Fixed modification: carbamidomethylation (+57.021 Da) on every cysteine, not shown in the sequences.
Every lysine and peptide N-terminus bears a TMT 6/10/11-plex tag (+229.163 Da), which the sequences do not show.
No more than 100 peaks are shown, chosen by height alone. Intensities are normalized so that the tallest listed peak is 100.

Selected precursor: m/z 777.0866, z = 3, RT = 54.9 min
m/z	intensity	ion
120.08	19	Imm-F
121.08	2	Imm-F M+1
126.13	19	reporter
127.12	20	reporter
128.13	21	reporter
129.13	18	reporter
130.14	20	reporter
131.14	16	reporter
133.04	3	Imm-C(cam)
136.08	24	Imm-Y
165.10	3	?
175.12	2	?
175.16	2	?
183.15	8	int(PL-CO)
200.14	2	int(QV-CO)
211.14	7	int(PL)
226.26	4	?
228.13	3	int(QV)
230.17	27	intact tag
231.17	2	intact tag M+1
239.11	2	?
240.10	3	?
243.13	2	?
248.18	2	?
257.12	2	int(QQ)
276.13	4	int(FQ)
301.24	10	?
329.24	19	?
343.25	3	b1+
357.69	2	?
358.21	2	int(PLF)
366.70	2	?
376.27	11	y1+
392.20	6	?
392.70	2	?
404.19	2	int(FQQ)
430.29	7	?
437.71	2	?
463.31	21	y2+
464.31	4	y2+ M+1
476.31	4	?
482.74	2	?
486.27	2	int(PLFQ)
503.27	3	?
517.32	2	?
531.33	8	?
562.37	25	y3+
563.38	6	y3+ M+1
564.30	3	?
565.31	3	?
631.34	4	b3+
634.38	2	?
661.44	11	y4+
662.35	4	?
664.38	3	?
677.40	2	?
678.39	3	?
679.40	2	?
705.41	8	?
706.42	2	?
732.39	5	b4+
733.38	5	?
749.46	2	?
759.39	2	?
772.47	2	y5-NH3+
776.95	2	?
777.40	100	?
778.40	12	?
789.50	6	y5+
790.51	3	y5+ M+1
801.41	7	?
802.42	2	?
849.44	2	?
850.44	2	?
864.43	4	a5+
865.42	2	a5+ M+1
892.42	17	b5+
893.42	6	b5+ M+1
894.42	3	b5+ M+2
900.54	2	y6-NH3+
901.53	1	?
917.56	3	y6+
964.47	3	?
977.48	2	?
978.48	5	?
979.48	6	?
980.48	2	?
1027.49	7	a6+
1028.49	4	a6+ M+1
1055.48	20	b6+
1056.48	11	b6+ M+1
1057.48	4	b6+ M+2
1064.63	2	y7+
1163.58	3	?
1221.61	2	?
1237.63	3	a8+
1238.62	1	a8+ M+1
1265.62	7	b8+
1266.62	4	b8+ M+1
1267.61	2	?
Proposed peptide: LCQTCYPLFQQVVSK - 99%
Chemical formula: C99[13C]8H171N23[15N]2O28S2; Monoisotopic mass: 2328.2376 Da; Share of listed intensity explained: 60%; Backbone bonds with an ion: 12 of 14; Protein match: Osteopetrosis-associated transmembrane protein 1 (OSTM1, Q86WC4); Location: 111-125; Organism: Homo sapiens; Precursor neutral mass: 2328.238 Da; Order not shown by the fragments: C2-Q3, P7-L8

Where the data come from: The sample was sourced from Homo sapiens. Sample conditions: strain: SaOS-2; material: osteosarcoma cells; tmt mix: MST4 overexpression and empty vector control, three replicates each. Proteins were digested with trypsin. Recorded with HCD fragmentation (instrument: Orbitrap Fusion).